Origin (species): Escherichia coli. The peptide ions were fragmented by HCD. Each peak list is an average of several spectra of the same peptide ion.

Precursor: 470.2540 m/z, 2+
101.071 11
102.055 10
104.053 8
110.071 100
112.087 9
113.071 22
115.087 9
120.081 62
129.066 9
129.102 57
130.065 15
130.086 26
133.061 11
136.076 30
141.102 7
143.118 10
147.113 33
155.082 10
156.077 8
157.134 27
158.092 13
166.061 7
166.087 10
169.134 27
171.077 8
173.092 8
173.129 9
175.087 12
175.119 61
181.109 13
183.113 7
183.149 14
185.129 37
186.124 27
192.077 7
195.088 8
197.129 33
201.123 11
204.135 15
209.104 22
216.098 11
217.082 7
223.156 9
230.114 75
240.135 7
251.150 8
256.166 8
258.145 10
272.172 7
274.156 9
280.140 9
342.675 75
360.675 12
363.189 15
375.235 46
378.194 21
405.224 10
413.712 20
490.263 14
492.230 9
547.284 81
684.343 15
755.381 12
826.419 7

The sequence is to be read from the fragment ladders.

The precursor, m/z 470.2540 with charge state 2+, has neutral mass 938.493 Da.

y ladder, read from the C-terminal end, beginning with water plus a proton (19.018):
y1 175.119: +156.101 = R
y3 375.235: +200.116 = possibly L/I + S, or T + V
y4 490.263: +115.028 = maybe D
y5 547.284: +57.021 = G
y6 684.343: +137.059 = H
y7 755.381: +71.038 = A
y8 826.419: +71.038 = A
End of the y ladder to MH+: 113.08 = L/I

b series read N-terminus first; origin at a proton (1.007):
b2 185.129: +184.122 = possibly A + L/I
b3 256.166: +71.037 = A

Putting the steps together: LAAHG[115.028 Da][200.116 Da]R. This is not a full sequence. Each L may be isoleucine.

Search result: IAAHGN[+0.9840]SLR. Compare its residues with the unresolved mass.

N[+0.9840] weighs 115.027, for the gap of 115.028.
SL weighs 200.116, for the gap of 200.116.
Peptide mass: 938.493 Da (calculated).

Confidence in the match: 0.99
Assignments: 110.07 imm. H | 547.28 y5 | 342.68 y6++ | 175.12 y1 | 375.24 y3 | 185.13 b2 | 157.13 a2 | 209.10 int AH | 378.19 y7++ | 413.71 y8++ | 684.34 y6 | 490.26 y4 | 158.09 y1-NH3 | 181.11 int AH-CO | 755.38 y7 | 201.12 int SL | 112.09 imm. R-NH3 | 173.13 int SL-CO | 280.14 int AAH | 195.09 int HG | 256.17 b3 | 826.42 y8 | 183.11 int SL-H2O